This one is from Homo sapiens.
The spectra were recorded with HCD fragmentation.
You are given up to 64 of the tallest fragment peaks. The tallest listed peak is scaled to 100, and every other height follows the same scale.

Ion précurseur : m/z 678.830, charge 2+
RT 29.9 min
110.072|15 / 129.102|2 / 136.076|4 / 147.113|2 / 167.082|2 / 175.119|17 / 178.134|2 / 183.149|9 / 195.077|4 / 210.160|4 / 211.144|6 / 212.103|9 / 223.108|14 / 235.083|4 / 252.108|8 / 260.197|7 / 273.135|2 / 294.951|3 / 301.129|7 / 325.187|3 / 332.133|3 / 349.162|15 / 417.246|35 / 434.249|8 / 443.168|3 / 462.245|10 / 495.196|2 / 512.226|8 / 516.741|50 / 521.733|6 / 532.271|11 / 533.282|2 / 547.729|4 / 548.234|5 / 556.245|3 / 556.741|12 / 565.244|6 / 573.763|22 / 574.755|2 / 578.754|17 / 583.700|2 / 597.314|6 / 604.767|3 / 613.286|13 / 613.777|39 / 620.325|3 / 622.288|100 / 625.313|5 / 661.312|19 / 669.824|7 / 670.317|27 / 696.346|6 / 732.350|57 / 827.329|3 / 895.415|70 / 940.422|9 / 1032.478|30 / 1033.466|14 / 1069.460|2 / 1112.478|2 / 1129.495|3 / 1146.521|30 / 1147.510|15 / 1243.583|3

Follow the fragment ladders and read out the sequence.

The neutral mass of the precursor (m/z 678.830, 2+) is 1355.645 Da.

The y ions, taken from the C-terminus, build up from water plus a proton (19.018):
y1 175.119: +156.101 = R
y3 417.246: +242.127 = a gap consistent with E + L/I, or K + N
y4 532.271: +115.025 = D
y5 661.312: +129.041 = E
y6 732.350: +71.038 = A
y7 895.415: +163.065 = Y
y8 1032.478: +137.063 = H
y9 1146.521: +114.043 = N
y10 1243.583: +97.062 = P
Whole peptide (MH+) minus the last y ion: 113.07 = L/I

With a proton (1.007) as the starting point, the b ladder from the N-terminus reads:
b2 211.144: +210.137 = a gap consistent with L/I + P
b3 325.187: +114.043 = N
b4 462.245: +137.058 = H
b5 625.313: +163.068 = Y
b6 696.346: +71.033 = A
b8 940.422: +244.076 = a gap consistent with D + E, or M(+15.99) + P
(MH+ - H2O) less the final b ion: 398.22 = residues not identified by this step

Together the steps give LPNHYAED[242.127]R, with each open stretch written as its mass. L stands for leucine or isoleucine, which have the same mass.

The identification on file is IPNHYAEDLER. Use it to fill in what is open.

Gap 242.127 -> LE (242.127)
Total: 1355.647 Da calculated, 1355.645 Da from the precursor.

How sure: 0.99
Peaks accounted for:
immonium H 110.072
immonium Y 136.076
y1 175.119
a2 183.149
b2 211.144
internal-PN 212.103
internal-NH 252.108
internal-HY-CO 273.135
internal-HY 301.129
b3 325.187
internal-PNH 349.162
y3 417.246
a4 434.249
b4 462.245
internal-PNHY 512.226
y8²⁺ 516.741
y4 532.271
y9-NH3²⁺ 565.244
y9²⁺ 573.763
a5 597.314
y10-H2O²⁺ 613.286
y10-NH3²⁺ 613.777
y10²⁺ 622.288
b5 625.313
y5 661.312
prec-H2O²⁺ 669.824
prec-NH3²⁺ 670.317
b6 696.346
y6 732.350
y7 895.415
b8 940.422
y8 1032.478
y9-NH3 1129.495
y9 1146.521
y10 1243.583